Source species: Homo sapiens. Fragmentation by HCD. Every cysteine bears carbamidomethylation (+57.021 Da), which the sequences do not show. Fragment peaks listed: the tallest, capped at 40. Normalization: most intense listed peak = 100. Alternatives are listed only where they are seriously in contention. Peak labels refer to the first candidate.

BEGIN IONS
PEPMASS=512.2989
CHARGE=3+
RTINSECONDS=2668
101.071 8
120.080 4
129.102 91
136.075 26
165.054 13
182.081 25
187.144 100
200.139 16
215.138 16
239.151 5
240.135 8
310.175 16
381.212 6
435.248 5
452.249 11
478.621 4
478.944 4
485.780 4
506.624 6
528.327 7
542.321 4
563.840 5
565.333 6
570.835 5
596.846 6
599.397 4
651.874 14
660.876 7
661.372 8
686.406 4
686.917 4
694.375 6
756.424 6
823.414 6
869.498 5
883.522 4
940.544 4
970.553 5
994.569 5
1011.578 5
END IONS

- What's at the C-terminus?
  Tyrosine, symbol Y.

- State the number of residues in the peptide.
  Peptide length = 13 residues.

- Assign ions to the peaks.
  - y1 +Y, 182.08
- y2 +K, 310.18
- y3 +A, 381.21
- y4 +A, 452.25
- y5 +I, 565.33
- y6 +E, 694.38
- y7 +E, 823.41
- y10++ +KKI, 596.85
- y11++ +Q, 660.88
- b2 +TL, 215.14
- b8, 970.55
- b8++, 485.78
- b9++ +I, 542.32
- y11-H2O++, 651.87
- a2, 187.14
- precursor-NH3+++, 506.62
- int. AK, 200.14
- Q immonium, 101.07
- Y immonium, 136.08
- y11++ 13C, 661.37

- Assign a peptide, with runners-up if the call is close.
  TLQKKIEEIAAKY
Estimated confidence: 0.99
Alternative assignments: none

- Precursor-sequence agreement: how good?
  Theoretical m/z 512.2995; mass error -1.2 ppm.

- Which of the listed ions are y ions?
  y1, y2, y3, y4, y5, y6, y7, y10 and y11.

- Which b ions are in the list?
  b2, b8 and b9.

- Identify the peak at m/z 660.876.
  m/z 660.876 is identified as y11++, representing the last 11 residues (QKKIEEIAAKY), charge 2+.